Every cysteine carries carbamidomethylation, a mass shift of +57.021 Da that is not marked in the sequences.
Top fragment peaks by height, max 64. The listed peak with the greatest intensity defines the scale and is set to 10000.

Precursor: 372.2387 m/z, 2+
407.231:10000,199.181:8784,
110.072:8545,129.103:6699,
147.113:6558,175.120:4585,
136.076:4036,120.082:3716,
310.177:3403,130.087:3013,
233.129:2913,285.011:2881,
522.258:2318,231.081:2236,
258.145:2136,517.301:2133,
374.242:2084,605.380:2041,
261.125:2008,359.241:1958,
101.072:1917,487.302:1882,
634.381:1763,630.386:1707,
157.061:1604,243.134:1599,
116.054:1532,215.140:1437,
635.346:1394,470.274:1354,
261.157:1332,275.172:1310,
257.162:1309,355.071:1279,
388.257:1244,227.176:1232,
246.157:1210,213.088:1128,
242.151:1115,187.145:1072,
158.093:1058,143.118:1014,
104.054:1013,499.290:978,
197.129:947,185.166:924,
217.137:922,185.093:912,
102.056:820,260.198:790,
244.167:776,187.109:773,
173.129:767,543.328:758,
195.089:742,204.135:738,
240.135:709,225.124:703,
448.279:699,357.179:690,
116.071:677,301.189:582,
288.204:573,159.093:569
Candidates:
  LIEALGK (prob. 90%)
  LLAEGLK (prob. 5%)
Another sequence also explains some of the peaks.
PTMs: none | Chemical formula: C34H62N8O10 | From protein: Nascent polypeptide-associated complex subunit beta (EGD1, Q59TU0) | Order taken from the database: A4-L5
Matched peaks, assuming the first:
y1 147.11
y2 204.14
y4 388.26
y5 517.30
y6 630.39
b2 227.18
y1-H2O 129.10
y1-NH3 130.09
y2-NH3 187.11
y5-H2O 499.29
a2 199.18
ALG internal 242.15
imm E 102.06

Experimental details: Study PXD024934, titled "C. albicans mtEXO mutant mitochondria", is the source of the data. Organism(s): Candida albicans. Sample conditions: material: isolated mitochondria; extract: FASP trypsin digest. The proteins underwent trypsin digestion. Acquisition details: instrument LTQ Orbitrap Elite, fragmentation HCD.